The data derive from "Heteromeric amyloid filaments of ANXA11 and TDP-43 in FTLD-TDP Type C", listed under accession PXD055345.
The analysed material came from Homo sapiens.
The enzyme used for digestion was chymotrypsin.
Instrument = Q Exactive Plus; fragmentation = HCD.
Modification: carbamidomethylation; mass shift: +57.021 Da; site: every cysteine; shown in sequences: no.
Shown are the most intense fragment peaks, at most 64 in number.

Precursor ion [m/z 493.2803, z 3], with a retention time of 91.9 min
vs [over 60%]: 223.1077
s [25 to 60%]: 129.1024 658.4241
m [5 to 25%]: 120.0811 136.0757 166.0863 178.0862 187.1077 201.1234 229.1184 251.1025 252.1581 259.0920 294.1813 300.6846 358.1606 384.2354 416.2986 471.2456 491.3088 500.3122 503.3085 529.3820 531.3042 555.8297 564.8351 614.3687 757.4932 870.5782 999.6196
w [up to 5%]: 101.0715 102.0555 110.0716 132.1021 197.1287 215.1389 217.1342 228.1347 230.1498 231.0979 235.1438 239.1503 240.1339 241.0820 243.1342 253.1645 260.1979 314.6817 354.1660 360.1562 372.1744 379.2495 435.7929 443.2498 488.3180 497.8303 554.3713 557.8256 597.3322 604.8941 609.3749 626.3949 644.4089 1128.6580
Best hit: SYVEELVEIRKL [0.99]
Modifications: none | Calculated mass: 1476.8188 Da | Mass error: +0.2 ppm | Explained intensity: 66% | Bond coverage: 10 of 11 | Taxon: Homo sapiens | Precursor neutral mass: 1476.819 Da | Order taken from the database: S1-Y2
Peak assignments:
132.10,y1
260.20,y2
416.30,y3
529.38,y4
658.42,y5
757.49,y6
379.25,y6^2
870.58,y7
435.79,y7^2
999.62,y8
500.31,y8^2
1128.66,y9
564.84,y9^2
614.37,y10^2
251.10,b2
491.31,y8-H2O^2
555.83,y9-H2O^2
223.11,a2
201.12,int. VE-CO
215.14,int. EL-CO
229.12,int. VE
231.10,int. EE-CO
241.08,int. EE-H2O
243.13,int. EL
259.09,int. EE
354.17,int. EEL-H2O
358.16,int. VEE
372.17,int. EEL
471.25,int. VEEL
102.06,E immonium
136.08,Y immonium